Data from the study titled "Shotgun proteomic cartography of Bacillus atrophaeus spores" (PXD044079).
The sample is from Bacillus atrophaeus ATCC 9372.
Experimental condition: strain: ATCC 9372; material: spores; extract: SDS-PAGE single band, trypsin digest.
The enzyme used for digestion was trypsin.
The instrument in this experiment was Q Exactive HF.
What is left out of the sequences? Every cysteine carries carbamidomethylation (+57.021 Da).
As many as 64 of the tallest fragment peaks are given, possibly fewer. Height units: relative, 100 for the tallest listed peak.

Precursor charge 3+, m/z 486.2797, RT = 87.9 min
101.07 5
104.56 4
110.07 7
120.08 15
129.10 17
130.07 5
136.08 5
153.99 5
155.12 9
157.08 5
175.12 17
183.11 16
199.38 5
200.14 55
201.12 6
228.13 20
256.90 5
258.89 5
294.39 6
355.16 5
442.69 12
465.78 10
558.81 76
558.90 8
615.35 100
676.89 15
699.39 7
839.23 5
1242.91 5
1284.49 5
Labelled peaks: 615.35: y11++ | 558.81: y10++ | 200.14: a2 | 228.13: b2 | 175.12: y1 | 183.11: int. SI-H2O | 465.78: y8++ | 699.39: y6-NH3 | 201.12: int. SI | 101.07: imm(Q)
Best match: NLIGETIQSIGRR (90%)
Elemental formula: C61H109N21O20 | Monoisotopic mass: 1455.8158 Da | Intensity explained: 68% | Bonds covered: 4 of 12 | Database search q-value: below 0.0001 | From protein: Formamidopyrimidine-DNA glycosylase (mutM, A0ABM5LZP0) | Position in protein: 46-58 | Neutral mass: 1455.817 Da